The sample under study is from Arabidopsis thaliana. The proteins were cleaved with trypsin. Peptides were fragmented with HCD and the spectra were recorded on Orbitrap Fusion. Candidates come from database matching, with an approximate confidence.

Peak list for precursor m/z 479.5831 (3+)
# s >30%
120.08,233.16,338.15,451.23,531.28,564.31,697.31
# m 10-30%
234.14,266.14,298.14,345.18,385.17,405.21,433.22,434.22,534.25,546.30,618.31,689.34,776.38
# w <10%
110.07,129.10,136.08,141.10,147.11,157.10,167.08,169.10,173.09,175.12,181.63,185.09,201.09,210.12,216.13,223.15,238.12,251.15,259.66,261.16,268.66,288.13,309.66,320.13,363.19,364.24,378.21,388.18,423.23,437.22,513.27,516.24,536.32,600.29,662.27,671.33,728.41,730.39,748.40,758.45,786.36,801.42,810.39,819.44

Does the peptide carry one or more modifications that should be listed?
No, there is none to report.

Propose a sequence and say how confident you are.
1) EAHLIPSASPAESK (near certain, 99%)

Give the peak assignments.
110.07 imm H | 129.10 y1-H2O | 141.10 int PA-CO | 147.11 y1 | 157.10 int PS-CO | 167.08 int PS-H2O | 169.10 int PA | 173.09 a2 | 185.09 int PS | 201.09 b2 | 216.13 y2-H2O | 223.15 int HL-CO | 234.14 y2 | 251.15 int HL | 266.14 y5²⁺ | 298.14 int PAE | 309.66 y6²⁺ | 320.13 b3-H2O | 338.15 b3 | 345.18 y7²⁺ | 363.19 y3 | 385.17 int SPAE | 423.23 a4 | 433.22 b4-H2O | 434.22 y4 | 437.22 y9²⁺ | 451.23 b4 | 513.27 y5-H2O | 531.28 y5 | 536.32 a5 | 546.30 b5-H2O | 564.31 b5 | 600.29 y6-H2O | 618.31 y6 | 671.33 y7-H2O | 689.34 y7 | 730.39 b7-H2O | 748.40 b7 | 776.38 y8 | 801.42 b8-H2O | 819.44 b8

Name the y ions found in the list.
y1, y2, y3, y4, y5, y6, y7, y8 and y9.